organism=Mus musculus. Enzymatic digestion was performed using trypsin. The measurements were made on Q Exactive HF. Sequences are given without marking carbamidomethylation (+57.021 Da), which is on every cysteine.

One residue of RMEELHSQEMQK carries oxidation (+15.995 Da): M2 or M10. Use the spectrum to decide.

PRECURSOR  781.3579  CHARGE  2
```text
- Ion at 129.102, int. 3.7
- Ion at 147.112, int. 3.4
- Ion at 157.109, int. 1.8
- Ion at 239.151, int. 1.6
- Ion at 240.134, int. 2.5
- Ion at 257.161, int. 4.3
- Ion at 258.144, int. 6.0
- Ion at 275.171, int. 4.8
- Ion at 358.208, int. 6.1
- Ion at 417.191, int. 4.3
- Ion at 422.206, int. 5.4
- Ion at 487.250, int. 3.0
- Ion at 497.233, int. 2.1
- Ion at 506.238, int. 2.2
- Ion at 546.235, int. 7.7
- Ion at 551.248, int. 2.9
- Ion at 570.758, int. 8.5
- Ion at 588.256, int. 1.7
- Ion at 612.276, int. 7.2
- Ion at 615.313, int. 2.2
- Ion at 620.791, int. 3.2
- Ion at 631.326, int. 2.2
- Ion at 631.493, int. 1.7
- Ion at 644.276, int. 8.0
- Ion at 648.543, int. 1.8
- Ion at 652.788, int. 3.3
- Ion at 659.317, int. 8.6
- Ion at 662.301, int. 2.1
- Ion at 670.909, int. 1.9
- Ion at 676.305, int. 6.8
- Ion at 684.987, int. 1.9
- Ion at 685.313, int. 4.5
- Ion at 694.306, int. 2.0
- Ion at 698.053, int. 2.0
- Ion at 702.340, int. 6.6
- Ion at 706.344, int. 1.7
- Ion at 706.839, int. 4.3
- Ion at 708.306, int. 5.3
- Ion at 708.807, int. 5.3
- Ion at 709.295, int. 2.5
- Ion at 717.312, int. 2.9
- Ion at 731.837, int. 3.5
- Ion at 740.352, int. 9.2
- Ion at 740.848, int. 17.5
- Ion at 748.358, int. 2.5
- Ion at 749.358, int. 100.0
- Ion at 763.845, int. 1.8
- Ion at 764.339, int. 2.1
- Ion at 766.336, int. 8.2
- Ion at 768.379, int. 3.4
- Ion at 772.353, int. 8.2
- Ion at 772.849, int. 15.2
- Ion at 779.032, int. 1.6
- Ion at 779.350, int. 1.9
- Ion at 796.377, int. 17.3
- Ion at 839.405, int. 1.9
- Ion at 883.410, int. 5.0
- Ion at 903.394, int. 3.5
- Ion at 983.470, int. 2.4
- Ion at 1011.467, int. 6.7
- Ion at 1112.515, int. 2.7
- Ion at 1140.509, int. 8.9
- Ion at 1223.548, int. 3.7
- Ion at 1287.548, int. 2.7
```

Site assignment: M10 (RMEELHSQEM[Oxidation]QK). The modification must be on M10, not on M2, to fit b5 at 659.317, b6 at 796.377 and b9 at 1140.509.

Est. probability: 0.99
Annotation:
129.102: y1-H2O
147.112: y1
257.161: y2-H2O
258.144: y2-NH3
275.171: y2
358.208: y3-CH4SO
417.191: b3
422.206: y3
487.250: y4-CH4SO
497.233: b8-H2O++
506.238: b8++
546.235: b4
551.248: y4
570.758: b9++
615.313: y5-CH4SO
631.326: a5
644.276: b10++
659.317: b5
694.306: y11-H2O++
702.340: y6-CH4SO
708.306: b11++
708.807: b11++ iso1
749.358: prec-CH4SO++
766.336: y6
768.379: a6
772.353: prec-H2O++
772.849: prec-NH3++
779.350: b6-NH3
796.377: b6
839.405: y7-CH4SO
883.410: b7
903.394: y7
983.470: a8
1011.467: b8
1112.515: a9
1140.509: b9
1223.548: b10-CH4SO
1287.548: b10